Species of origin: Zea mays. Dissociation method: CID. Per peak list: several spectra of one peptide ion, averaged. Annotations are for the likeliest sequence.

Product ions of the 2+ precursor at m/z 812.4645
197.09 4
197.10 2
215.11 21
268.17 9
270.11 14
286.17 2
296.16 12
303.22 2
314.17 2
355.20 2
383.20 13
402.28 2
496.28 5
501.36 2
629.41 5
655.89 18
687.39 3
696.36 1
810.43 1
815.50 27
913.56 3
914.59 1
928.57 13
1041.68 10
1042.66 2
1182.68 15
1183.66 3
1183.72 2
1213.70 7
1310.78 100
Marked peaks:
mz,ion
197.09,b2-H2O
215.11,b2
270.11,internal-PGD
286.17,a3
296.16,b3-H2O
303.22,y2
314.17,b3
355.20,internal-TVPG
383.20,internal-PGDL
402.28,y3
496.28,internal-PGDLI
501.36,y4
629.41,y5
655.89,y11^2
696.36,b7
815.50,y6
928.57,y7
1041.68,y8
1042.66,y8+i
1213.70,y10
1310.78,y11
Assignment: (+42.01)-ATVPGDLIWQVVRK (0.99)
Modified residues: acetylation on the N-terminus | Calculated mass: 1622.9144 Da | Residues the ladder does not order: A1-T2, G5-D6, R13-K14